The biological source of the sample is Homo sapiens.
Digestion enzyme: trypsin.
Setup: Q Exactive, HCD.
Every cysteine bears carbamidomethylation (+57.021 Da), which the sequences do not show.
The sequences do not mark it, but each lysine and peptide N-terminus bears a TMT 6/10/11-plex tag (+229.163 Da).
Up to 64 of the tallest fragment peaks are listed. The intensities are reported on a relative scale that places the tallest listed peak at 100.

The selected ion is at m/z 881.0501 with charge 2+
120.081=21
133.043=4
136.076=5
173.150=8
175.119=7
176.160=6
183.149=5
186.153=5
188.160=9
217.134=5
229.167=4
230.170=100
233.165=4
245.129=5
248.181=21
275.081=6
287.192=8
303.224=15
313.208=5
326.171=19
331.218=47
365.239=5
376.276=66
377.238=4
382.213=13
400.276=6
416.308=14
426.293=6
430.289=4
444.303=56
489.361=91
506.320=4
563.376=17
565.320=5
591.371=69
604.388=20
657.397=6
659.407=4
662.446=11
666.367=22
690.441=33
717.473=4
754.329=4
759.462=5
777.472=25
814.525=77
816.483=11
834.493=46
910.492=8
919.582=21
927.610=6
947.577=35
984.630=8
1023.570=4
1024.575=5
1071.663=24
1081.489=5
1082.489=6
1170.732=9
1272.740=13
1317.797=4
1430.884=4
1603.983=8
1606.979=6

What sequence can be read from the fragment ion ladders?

Given a precursor m/z of 881.0501 and a charge of 2+, the neutral mass equals 1760.086 Da.

For the y series, read from the C-terminus and start from water plus a proton (19.018):
y1 376.276: +357.258 = K(+229.16)
y2 489.361: +113.085 = L/I
y3 604.388: +115.027 = D
y4 717.473: +113.085 = L/I
y5 814.525: +97.052 = P
y6 927.610: +113.085 = L/I
y7 984.630: +57.020 = G
y8 1071.663: +87.033 = S
y9 1170.732: +99.069 = V
y10 1317.797: +147.065 = F
y11 1430.884: +113.087 = L/I
Step from the final y ion to the whole peptide (MH+): 330.21 = T with the terminal +229.16

b series, read from the N-terminus, beginning at a proton (1.007):
b1 331.218: +330.211 = T with the terminal +229.16
b2 444.303: +113.085 = L/I
b3 591.371: +147.068 = F
b4 690.441: +99.070 = V
b5 777.472: +87.031 = S
b6 834.493: +57.021 = G
b7 947.577: +113.084 = L/I
b 1272.740: +325.163 = an unread stretch
Last b ion to MH+ minus water: 470.34 = a gap (could be K(+229.16) + L/I, in either order)

The peptide assignment is TLFVSGLPLDIK, for which the calculated mass is 1760.085 Da. The ladders do not distinguish L from I.

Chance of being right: 0.99
Peaks accounted for:
mz,ion
376.276,y1
489.361,y2
604.388,y3
717.473,y4
814.525,y5
927.610,y6
984.630,y7
1071.663,y8
1170.732,y9
1317.797,y10
659.407,y10(2+)
1430.884,y11
331.218,b1
444.303,b2
591.371,b3
690.441,b4
777.472,b5
834.493,b6
947.577,b7
1272.740,b10
426.293,b2-18
759.462,b5-18
816.483,b6-18
303.224,a1
416.308,a2
563.376,a3
662.446,a4
919.582,a7
326.171,int. PLD
120.081,immonium F
230.170,cleaved tag